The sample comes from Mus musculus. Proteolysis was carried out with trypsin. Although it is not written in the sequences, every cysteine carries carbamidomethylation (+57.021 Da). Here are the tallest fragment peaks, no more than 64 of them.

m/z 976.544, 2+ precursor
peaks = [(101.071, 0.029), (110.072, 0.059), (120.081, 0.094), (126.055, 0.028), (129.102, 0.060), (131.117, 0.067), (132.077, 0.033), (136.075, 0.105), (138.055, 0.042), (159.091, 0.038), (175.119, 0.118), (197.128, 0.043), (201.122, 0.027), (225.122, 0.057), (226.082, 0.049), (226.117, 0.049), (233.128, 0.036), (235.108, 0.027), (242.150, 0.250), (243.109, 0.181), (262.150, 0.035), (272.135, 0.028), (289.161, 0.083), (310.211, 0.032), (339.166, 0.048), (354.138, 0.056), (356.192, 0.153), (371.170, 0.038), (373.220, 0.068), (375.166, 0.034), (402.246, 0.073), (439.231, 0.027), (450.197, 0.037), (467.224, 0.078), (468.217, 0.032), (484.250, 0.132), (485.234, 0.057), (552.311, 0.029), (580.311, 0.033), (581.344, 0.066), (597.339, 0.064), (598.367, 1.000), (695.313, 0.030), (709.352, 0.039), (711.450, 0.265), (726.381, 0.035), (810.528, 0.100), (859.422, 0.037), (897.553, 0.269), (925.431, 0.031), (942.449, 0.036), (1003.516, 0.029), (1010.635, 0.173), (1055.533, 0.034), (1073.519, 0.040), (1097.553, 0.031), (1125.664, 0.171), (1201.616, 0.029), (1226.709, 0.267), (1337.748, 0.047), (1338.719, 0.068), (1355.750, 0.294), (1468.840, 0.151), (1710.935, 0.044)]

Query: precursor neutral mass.
Result 1951.073 Da; calc: (m/z − 1.00728) × 2.

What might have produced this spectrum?
LQNQLQ[+0.9840]TDLSVIPVINR (99%)

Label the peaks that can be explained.
175.119 y1; 289.161 y2; 402.246 y3; 598.367 y5; 711.450 y6; 897.553 y8; 1010.635 y9; 1125.664 y10; 1226.709 y11; 1355.750 y12; 1468.840 y13; 1710.935 y15; 242.150 b2; 356.192 b3; 484.250 b4; 597.339 b5; 726.381 b6; 942.449 b8; 1055.533 b9; 272.135 y2-NH3; 581.344 y5-NH3; 1337.748 y12-H2O; 1338.719 y12-NH3; 225.122 b2-NH3; 339.166 b3-NH3; 467.224 b4-NH3; 580.311 b5-NH3; 709.352 b6-NH3; 925.431 b8-NH3; 197.128 int. PV; 201.122 int. LS; 243.109 int. QN; 310.211 int. VIP; 371.170 int. QNQ; 485.234 int. NQLQ[+0.9840]; 101.071 imm. Q

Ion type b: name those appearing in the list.
b2, b3, b4, b5, b6, b8 and b9.

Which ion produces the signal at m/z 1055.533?
m/z 1055.533 is b9: the first 9 residues (LQNQLQTDL), charge 1+.